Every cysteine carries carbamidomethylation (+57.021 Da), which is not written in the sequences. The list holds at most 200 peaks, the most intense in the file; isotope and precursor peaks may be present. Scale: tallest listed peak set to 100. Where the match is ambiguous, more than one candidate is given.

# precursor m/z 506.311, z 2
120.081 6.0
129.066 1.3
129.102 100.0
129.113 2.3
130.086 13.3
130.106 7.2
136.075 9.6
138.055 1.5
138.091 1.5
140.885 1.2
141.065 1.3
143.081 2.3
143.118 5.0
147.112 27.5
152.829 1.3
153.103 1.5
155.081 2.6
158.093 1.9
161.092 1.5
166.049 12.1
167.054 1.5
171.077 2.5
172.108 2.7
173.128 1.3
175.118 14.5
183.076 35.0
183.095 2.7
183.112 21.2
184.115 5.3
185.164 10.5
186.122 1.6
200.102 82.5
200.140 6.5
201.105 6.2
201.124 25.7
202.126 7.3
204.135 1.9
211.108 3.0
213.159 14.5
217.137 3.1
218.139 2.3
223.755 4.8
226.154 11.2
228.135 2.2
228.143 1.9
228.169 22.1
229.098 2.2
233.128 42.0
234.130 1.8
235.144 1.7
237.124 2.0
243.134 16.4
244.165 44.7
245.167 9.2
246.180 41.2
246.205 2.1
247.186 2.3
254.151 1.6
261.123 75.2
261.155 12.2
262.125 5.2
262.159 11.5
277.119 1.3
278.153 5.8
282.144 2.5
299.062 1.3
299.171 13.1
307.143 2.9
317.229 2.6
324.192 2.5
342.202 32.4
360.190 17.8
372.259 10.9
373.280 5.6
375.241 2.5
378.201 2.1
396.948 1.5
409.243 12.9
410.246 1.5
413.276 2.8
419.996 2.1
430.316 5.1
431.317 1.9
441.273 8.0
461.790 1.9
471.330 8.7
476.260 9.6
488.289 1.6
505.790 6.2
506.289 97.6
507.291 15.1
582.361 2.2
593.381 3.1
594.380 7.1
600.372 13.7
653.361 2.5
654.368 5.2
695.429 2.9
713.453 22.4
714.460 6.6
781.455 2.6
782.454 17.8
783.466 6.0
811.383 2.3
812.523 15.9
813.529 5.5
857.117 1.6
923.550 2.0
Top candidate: AQVLEVKPK (prob. 99%)
Modifications: none | Chemical formula: C46H82N12O13 | Intensity explained: 42% | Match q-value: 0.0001 | Taxon: Mus musculus | Measured neutral mass: 1010.607 Da | Order not fixed by the main ion series: A1-Q2
Annotated peaks: 129.102 -> y1-H2O, 130.086 -> y1-NH3, 130.106 -> y1-H2O M+1, 147.112 -> y1, 172.108 -> a2, 183.076 -> b2-NH3, 200.102 -> b2, 201.105 -> b2 M+1, 226.154 -> y2-H2O, 244.165 -> y2, 245.167 -> y2 M+1, 282.144 -> b3-NH3, 299.171 -> b3, 324.192 -> internal-VLE-H2O, 342.202 -> internal-VLE, 372.259 -> y3, 441.273 -> internal-VLEV, 461.790 -> y8-H2O(2+), 471.330 -> y4, 582.361 -> y5-H2O, 600.372 -> y5, 713.453 -> y6, 714.460 -> y6 M+1, 812.523 -> y7, 813.529 -> y7 M+1, 923.550 -> y8-NH3

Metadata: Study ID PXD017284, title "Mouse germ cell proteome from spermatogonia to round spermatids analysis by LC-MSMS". Sample organism: Mus musculus. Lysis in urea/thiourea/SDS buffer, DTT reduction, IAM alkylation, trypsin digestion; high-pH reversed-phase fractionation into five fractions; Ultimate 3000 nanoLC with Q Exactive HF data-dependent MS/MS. Sample conditions: material: male germ cells; fraction: fraction 3. Protein digestion was performed with trypsin. Fragment spectra were generated by HCD and measured on Q Exactive HF.